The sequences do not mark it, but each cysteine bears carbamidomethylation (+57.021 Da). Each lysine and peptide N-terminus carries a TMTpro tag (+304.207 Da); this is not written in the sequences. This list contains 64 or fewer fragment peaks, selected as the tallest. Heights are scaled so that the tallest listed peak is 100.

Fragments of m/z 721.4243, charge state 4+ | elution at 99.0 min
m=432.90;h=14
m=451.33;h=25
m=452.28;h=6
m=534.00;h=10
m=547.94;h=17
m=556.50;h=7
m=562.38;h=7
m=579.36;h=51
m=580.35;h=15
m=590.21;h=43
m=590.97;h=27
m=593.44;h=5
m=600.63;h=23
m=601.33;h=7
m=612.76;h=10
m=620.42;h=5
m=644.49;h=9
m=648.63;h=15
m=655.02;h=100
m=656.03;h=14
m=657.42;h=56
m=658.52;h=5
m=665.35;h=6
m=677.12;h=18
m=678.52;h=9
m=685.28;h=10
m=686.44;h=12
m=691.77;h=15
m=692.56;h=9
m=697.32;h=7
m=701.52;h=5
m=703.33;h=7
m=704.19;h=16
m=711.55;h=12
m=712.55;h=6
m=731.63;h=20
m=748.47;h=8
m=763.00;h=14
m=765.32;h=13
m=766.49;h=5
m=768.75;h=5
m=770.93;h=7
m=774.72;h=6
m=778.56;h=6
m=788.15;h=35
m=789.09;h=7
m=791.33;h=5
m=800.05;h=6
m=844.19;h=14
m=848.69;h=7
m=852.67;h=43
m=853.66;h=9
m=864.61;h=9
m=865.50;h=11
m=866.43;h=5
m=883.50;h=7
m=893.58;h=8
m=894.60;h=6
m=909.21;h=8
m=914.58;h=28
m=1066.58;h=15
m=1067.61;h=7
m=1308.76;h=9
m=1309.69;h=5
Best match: LLLGYSDIEIPSVVSVQSVQK - 0.99
Calculated mass: 2881.6662 Da
Protein match: Zinc finger and BTB domain-containing protein 20 (ZBTB20, Q9HC78)
Taxon: Homo sapiens
Fragment annotation:
451.33	y_1
579.36	y_2
678.52	y_3
765.32	y_4
893.58	y_5
731.63	y_11(2+)
788.15	y_12(2+)
852.67	y_13(2+)
909.21	y_14(2+)
644.49	b_3
701.52	b_4
864.61	b_5
1066.58	b_7
534.00	b_7(2+)
1308.76	b_9
655.02	b_9(2+)
711.55	b_10(2+)
562.38	y_2-NH3
748.47	y_4-NH3
590.21	y_8(2+) or b_8(2+)
844.19	b_13-H2O(2+) or y_13-NH3(2+)
452.28	y_1 M+1
580.35	y_2 M+1
766.49	y_4 M+1
894.60	y_5 M+1
1067.61	b_7 M+1
1309.69	b_9 M+1

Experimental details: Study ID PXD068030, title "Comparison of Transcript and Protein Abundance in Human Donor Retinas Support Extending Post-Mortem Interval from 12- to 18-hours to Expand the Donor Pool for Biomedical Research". The sample material stems from Homo sapiens. Conditions of this sample: material: retina (macular punch inferior to fovea); mixed in multiplex: post-mortem interval 12 h and 18 h, 7 donors; fraction: high pH fraction 33% acetonitrile. The proteins were cleaved with trypsin. Spectra from Orbitrap Eclipse, fragmentation method CID. Fragment masses are of low resolution, good to about 0.5 m/z.